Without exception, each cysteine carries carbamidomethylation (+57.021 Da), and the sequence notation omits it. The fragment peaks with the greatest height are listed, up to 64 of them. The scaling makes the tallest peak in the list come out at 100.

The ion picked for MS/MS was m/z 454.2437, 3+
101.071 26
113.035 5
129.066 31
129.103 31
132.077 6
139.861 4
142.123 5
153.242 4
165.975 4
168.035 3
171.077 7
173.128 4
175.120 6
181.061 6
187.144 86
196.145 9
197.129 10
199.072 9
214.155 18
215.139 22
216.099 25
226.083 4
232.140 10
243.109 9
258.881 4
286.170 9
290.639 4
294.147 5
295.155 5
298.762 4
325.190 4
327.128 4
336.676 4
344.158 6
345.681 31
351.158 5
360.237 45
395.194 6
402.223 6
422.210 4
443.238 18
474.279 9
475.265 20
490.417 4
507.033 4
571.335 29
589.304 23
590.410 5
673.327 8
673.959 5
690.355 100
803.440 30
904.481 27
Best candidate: TNQITITNDKGR
Assignment confidence: 99%
Mods: none; Molecular formula: C55H97N19O21; Calculated monoisotopic mass: 1359.7106 Da; Precursor error: -1.0 ppm; Explained intensity: 66%; Backbone bonds with an ion: 10 of 11; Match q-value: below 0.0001; Precursor neutral mass: 1359.709 Da
Labelled peaks: 101.071 imm. Q, 175.120 y1, 187.144 internal IT-CO, 197.129 internal IT-H2O, 199.072 b2-NH3, 215.139 internal IT, 216.099 b2, 232.140 y2, 243.109 internal NQ, 295.155 y5²⁺, 327.128 b3-NH3, 336.676 y6-H2O²⁺, 344.158 b3, 345.681 y6²⁺, 360.237 y3, 402.223 y7²⁺, 475.265 y4, 589.304 y5, 673.327 y6-NH3, 690.355 y6, 803.440 y7, 904.481 y8

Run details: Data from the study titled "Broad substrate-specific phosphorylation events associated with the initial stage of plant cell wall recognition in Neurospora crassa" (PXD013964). In terms of species, the sample is from Neurospora crassa. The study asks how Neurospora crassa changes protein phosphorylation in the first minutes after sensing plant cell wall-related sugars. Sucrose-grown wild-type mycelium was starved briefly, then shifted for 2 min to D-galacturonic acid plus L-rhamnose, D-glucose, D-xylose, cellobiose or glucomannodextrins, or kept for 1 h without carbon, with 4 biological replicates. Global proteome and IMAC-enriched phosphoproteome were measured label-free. Experimental condition: strain: FGSC 2489; genotype: wild type; medium: Vogel's salts, pre-grown on 2% sucrose; treatment: D-xylose; dose: 2 mM; time: 2 minute. Peptides were generated by digestion with trypsin. The instrument was Q Exactive.